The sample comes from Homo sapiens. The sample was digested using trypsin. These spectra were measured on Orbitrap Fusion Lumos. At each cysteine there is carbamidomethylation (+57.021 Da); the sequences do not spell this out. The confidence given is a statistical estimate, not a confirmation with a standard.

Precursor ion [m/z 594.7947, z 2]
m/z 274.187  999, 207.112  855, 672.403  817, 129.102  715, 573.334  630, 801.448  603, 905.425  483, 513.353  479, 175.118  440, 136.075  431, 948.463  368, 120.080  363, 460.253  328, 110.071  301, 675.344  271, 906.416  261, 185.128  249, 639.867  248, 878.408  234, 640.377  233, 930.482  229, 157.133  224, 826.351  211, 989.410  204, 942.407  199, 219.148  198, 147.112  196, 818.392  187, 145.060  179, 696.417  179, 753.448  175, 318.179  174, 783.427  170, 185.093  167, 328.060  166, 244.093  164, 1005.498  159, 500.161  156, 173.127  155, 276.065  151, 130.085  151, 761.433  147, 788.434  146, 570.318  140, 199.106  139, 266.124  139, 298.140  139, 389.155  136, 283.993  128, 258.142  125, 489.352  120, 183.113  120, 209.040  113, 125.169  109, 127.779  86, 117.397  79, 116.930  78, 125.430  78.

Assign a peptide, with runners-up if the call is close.
SGNEEVLADVR (0.99)

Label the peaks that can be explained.
m/z 274.187: y2
m/z 672.403: y6
m/z 573.334: y5
m/z 801.448: y7
m/z 175.118: y1
m/z 460.253: y4
m/z 930.482: y8
m/z 145.060: b2
m/z 783.427: y7-H2O
m/z 500.161: b5-NH3

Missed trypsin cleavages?
No.

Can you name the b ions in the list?
b2.